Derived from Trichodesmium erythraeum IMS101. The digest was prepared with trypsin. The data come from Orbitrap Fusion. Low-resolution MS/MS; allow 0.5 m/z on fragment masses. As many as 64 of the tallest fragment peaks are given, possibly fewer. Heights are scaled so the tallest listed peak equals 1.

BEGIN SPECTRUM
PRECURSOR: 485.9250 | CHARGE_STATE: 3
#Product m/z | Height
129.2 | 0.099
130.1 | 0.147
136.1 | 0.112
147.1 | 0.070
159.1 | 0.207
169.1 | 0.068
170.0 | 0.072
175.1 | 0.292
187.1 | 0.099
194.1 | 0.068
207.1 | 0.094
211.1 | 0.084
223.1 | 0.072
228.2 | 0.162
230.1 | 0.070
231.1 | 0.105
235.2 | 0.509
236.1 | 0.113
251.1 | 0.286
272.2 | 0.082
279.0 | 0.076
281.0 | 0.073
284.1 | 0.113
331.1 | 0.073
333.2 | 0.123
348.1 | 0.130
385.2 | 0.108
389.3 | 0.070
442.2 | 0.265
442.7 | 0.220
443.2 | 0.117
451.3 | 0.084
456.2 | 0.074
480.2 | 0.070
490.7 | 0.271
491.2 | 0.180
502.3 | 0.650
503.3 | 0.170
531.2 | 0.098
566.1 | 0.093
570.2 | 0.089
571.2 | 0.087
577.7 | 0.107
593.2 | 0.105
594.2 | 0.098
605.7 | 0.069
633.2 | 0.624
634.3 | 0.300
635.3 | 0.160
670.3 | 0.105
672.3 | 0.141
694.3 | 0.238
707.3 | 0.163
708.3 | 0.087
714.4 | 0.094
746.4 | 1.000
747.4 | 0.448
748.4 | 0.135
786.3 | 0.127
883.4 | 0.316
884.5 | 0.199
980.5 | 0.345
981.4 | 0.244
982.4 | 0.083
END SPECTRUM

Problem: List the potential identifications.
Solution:
* VQFTPHLMPMVR: near certain

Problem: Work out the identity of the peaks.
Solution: 175.1 [y1]; 211.1 [b2-NH3]; 228.2 [b2]; 442.2 [y7²⁺]; 480.2 [precursor-H2O³⁺]; 490.7 [y8²⁺]; 502.3 [y4]; 503.3 [y4 M+1]; 605.7 [y10-H2O²⁺]; 633.2 [y5]; 634.3 [y5 M+1]; 746.4 [y6]; 747.4 [y6 M+1]; 883.4 [y7]; 884.5 [y7 M+1]; 980.5 [y8]; 981.4 [y8 M+1]

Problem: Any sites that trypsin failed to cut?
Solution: No, none.

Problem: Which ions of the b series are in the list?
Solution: b2.

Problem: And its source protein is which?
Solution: N-acetyl-gamma-glutamyl-phosphate reductase (argC, Q110V5), residues 234 to 245.

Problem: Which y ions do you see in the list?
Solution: y1, y4, y5, y6, y7 and y8.